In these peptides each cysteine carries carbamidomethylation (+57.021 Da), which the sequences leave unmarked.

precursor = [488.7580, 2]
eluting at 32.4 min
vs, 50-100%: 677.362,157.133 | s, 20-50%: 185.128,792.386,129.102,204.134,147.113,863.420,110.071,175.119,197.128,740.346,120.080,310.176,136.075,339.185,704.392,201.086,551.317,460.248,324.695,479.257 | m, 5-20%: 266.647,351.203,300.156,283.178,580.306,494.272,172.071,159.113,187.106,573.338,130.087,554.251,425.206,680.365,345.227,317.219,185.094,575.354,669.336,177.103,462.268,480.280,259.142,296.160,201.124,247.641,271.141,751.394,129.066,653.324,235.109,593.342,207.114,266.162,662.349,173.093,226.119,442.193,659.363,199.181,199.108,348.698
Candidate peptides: {"LADPTGAFGK": 0.99}
Calculated mass: 975.5025 Da; Mass error: -1.1 ppm; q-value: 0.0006
Fragment ions:
- y(7), 677.362
- a(2), 157.133
- b(2), 185.128
- y(8), 792.386
- y(1)-H2O, 129.102
- y(2), 204.134
- y(1), 147.113
- y(9), 863.420
- imm(F), 120.080
- y(7)^2+, 339.185
- y(5), 479.257
- y(3), 351.203
- b(3), 300.156
- y(6), 580.306
- y(2)-NH3, 187.106
- y(1)-NH3, 130.087
- internal-GA, 129.066
- internal-PT, 199.108

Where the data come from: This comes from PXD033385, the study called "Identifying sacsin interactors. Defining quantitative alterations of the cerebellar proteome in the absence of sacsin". Species in the dataset: Homo sapiens and Mus musculus. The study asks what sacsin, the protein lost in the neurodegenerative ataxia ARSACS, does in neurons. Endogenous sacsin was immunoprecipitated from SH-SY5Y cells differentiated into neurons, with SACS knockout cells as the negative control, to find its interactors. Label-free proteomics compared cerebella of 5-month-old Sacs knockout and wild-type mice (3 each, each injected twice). The sample: strain: C57BL/6; material: cerebellum; genotype: wild type; extract: whole tissue lysate (8 M urea); method: Orbitrap Exploris 480. Digestion protease: trypsin. The peptide ions were fragmented by HCD.